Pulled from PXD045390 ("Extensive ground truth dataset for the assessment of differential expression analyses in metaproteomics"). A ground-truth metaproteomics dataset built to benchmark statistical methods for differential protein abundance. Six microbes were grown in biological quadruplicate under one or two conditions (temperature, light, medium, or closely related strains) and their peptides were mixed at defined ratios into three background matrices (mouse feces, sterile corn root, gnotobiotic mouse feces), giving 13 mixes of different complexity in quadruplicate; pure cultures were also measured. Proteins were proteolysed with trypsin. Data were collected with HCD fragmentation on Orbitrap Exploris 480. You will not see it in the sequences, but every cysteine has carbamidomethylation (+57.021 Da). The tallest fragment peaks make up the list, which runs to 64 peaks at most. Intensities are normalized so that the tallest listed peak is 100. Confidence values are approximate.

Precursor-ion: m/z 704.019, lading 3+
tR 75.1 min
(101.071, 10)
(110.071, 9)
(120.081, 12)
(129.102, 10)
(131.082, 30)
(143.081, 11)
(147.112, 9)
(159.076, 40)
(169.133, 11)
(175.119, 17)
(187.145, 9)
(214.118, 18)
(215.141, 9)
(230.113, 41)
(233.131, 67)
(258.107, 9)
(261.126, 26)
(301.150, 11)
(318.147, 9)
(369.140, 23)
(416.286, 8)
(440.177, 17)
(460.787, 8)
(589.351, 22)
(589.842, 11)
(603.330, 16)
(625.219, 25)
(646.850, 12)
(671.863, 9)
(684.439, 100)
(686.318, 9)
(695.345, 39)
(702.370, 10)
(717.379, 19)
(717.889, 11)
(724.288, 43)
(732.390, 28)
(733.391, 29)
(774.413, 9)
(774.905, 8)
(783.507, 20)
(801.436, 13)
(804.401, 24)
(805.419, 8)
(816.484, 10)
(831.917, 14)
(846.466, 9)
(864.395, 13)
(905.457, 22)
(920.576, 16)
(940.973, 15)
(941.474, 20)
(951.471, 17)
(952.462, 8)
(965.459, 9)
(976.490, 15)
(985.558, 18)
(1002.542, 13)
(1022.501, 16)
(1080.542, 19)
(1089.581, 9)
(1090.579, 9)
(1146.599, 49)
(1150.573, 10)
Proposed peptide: SAAAFDNPDHVAIVIHNYR
Match confidence: firm, 99%
Mods: none; Formula: C94H140N28O28; Theoretical neutral mass: 2109.0392 Da; Intensity explained: 28%; Bond coverage: 10 of 18; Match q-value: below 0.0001; Observed mass: 2109.035 Da
Peak assignments:
mz,ion
110.071,H immonium
120.081,F immonium
131.082,a2+
159.076,b2+
175.119,y1+
214.118,AAA internal
230.113,b3+
301.150,b4+
702.370,y5+
717.379,y12++
774.413,y13++
801.436,y6+
831.917,y14++
905.457,y15++
940.973,y16++
941.474,y16++ 13C
976.490,y17++
985.558,y8+
Further peaks fit a co-eluting peptide: QEQAFSNPLAM[Oxidation]R, charge 2, m/z 704.33; its peaks: b2+ 258.107, y5+ 603.330, y7+ 804.401, y8+ 951.471, y9+ 1022.501, y10+ 1150.573